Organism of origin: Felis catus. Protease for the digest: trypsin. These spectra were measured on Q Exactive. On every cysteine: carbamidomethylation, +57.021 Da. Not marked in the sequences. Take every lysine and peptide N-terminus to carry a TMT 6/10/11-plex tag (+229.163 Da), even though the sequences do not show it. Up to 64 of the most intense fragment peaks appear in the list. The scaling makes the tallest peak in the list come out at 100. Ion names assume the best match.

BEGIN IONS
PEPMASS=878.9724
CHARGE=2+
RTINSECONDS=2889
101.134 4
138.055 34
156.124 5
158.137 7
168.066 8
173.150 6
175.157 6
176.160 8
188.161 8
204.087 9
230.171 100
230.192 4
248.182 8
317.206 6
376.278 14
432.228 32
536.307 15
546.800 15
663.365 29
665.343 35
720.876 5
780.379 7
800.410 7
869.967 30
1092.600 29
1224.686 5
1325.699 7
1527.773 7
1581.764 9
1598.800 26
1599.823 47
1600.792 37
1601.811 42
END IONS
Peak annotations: 376.278 is y1, 536.307 is y2, 665.343 is y3, 780.379 is y4, 1224.686 is y6, 1325.699 is y7, 663.365 is y7++, 720.876 is y8++, 317.206 is b1, 432.228 is b2, 1092.600 is b6, 546.800 is b6++, 869.967 is prec-H2O++, 230.171 is intact tag
Call: SDTSKDECK
P(correct): 0.99
Other candidates: nothing close
Modifications: only the fixed ones | Explained intensity: 54% | Cleavages seen: 7 of 8 | Protein: Serotransferrin (TF, A0ABI7XZV6) | Position in protein: 356-364 | Protein's organism: Felis catus | Observed mass: 1755.930 Da